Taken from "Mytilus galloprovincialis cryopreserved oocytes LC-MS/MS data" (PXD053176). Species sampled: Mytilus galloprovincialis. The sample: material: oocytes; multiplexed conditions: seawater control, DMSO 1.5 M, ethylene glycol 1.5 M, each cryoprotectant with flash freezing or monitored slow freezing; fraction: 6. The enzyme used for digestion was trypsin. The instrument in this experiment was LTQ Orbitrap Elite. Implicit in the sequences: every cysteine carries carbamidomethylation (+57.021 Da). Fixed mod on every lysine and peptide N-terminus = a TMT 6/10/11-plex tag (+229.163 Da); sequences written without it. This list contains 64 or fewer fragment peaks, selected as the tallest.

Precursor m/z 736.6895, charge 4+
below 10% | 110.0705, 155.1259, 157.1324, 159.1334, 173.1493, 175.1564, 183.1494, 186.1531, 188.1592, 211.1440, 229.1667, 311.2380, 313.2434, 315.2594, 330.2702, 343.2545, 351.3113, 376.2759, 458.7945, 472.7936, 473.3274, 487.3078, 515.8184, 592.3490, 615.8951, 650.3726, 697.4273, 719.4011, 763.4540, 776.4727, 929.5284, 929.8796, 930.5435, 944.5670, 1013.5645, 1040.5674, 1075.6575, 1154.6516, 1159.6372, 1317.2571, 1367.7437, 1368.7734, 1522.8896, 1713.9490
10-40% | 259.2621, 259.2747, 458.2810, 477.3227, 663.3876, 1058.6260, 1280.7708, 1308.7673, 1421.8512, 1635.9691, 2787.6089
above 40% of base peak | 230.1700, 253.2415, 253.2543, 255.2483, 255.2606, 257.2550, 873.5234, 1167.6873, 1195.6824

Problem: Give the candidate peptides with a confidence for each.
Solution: IDKENHLIYEKPIADTK
P(correct): 0.99

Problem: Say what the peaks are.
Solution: imm H = 110.0705 | cleaved tag = 230.1700 | a1 = 315.2594 | b1 = 343.2545 | y1 = 376.2759 | b2 = 458.2810 | b4²⁺ = 472.7936 | y2 = 477.3227 | y3 = 592.3490 | y7²⁺ = 615.8951 | int. YEK = 650.3726 | y4 = 663.3876 | int. IYEK = 763.4540 | y5 = 776.4727 | y6 = 873.5234 | b5 = 1058.6260 | b14-H2O²⁺ = 1167.6873 | b6 = 1195.6824 | a7 = 1280.7708 | b7 = 1308.7673 | b8 = 1421.8512 | y9 = 1522.8896 | y10 = 1635.9691 | b10 = 1713.9490

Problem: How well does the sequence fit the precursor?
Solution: By calculation the m/z is 736.6886, which means an error of +1.2 ppm.

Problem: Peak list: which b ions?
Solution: b1, b2, b4, b5, b6, b7, b8 and b10.

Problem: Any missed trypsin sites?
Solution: Yes, 1; the enzyme did not cut after K3.